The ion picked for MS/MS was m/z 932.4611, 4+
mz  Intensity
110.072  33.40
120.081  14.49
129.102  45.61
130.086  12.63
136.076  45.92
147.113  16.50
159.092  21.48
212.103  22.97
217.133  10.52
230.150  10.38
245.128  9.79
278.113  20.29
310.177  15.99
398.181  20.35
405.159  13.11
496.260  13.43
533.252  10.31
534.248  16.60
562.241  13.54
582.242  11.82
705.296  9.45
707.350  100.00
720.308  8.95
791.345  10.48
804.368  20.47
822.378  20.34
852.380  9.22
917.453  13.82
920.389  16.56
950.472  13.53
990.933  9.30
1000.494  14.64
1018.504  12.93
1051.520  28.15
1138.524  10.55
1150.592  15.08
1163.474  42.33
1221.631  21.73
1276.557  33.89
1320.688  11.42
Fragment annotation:
147.11  y1 +K
310.18  y2 +Y
496.26  y3 +W
707.35  y5 +PN
822.38  y6 +D
950.47  y7 +K
1051.52  y8 +T
1150.59  y9 +V
1221.63  y10 +A
1320.69  y11 +V
278.11  b2 +YN
562.24  b4 +FH
720.31  b6 +GT
791.35  b7 +A
920.39  b8 +E
1163.47  b10 +QD
582.24  b10^2
1276.56  b11 +L
990.93  b17^2
129.10  y1-18
130.09  y1-17
804.37  y6-18
1138.52  b20-18^2
534.25  a4
212.10  int. PN
217.13  int. PF-28
230.15  int. TK
245.13  int. PF
398.18  int. PNW
405.16  int. PFC(cam)
533.25  int. PFC(cam)K
110.07  imm(H)
120.08  imm(F)
136.08  imm(Y)
159.09  imm(W)
Best match: YNFHGTAEQDLPFC(cam)KGDVLTIVAVTKDPNWYK
Reliability: firm
Modified residues: carbamidomethylation on C14; Monoisotopic mass: 3725.8188 Da; Explained intensity: 93%; Backbone bonds with an ion: 18 of 31; Taxon: Homo sapiens; Neutral mass: 3725.815 Da; Stretches of unproven order: Y1-N2, F3-H4, G5-T6, Q9-D10, P12-D17, V18-I21, P28-N29

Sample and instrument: The biological material was derived from Homo sapiens. Experimental condition: material: peripheral blood mononuclear cells; treatment: untreated control; extract: cytoplasmic proteins; method: LC-MS/MS, Q Exactive. Digestion enzyme: trypsin. Which fragmentation method? HCD.